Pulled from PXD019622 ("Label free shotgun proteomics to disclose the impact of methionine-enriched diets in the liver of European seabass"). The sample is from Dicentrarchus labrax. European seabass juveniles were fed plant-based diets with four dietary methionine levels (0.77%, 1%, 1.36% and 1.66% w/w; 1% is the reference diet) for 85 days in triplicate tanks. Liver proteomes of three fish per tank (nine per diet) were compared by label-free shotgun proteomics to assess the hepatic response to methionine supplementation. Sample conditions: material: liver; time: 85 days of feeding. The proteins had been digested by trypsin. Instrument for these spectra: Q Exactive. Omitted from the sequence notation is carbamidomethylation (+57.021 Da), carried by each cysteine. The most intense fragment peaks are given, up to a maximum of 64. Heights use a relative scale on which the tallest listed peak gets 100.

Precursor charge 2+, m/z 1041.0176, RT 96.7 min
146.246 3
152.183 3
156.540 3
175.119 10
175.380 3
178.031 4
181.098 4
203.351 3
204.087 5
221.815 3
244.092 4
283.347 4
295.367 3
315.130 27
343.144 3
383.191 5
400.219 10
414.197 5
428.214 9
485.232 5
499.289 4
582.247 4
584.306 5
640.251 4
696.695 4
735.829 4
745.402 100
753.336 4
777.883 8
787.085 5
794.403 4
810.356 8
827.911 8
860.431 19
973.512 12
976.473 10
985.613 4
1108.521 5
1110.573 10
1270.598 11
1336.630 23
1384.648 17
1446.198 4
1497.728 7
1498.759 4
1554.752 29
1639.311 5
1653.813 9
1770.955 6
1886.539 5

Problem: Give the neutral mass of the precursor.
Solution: Taking the proton mass 1.00728 off the m/z and then multiplying by 2 gives 2080.021 Da.

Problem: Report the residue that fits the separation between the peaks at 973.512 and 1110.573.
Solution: The observed gap, 137.061, agrees with the residue mass of histidine (H), 137.059.

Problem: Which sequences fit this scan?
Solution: AGADIVGINCHLDPLTCVR, 99%

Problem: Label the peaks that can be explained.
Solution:
y1 175.12
int. GAD 244.09
b4 315.13
a5 400.22
b5 428.21
b7 584.31
y6 745.40
y13^2+ 777.88
b9-NH3 794.40
y7 860.43
y8 973.51
b11 1108.52
y9 1110.57
y10 1270.60
b13 1336.63
y11 1384.65
y12 1497.73
y13 1554.75
y14 1653.81

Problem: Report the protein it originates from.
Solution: Hcy-binding domain-containing protein (A0A8P4G9Z0), residues 211 to 229; number of other genes with the same peptide: 1.

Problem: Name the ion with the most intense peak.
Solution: m/z: 745.402 | Ion: y6 | Description: the last 6 residues (PLTCVR), charge 1+

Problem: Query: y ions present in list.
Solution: y1, y6, y7, y8, y9, y10, y11, y12, y13 and y14.